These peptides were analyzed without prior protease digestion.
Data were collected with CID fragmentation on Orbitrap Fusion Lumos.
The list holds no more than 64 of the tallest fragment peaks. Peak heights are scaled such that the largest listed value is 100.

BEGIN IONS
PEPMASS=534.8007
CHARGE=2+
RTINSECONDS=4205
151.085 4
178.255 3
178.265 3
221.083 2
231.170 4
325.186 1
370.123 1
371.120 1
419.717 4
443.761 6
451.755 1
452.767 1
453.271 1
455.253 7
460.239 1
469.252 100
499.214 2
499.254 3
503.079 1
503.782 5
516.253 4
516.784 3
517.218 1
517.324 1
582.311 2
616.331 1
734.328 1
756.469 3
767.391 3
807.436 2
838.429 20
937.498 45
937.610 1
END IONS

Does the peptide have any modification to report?
No, nothing to report.

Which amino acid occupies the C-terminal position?
Leucine or isoleucine, i.e. L/I.

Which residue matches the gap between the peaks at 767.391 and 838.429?
For a gap of 71.038, the match is alanine (A), with residue mass 71.037.

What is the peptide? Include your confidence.
LPLEEGQAVL
Certainty: very strong
Runners-up: none close

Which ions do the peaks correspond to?
231.170 [y2], 453.271 [b4], 582.311 [b5], 616.331 [y6], 767.391 [b7], 838.429 [b8], 937.498 [b9]

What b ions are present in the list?
b4, b5, b7, b8 and b9.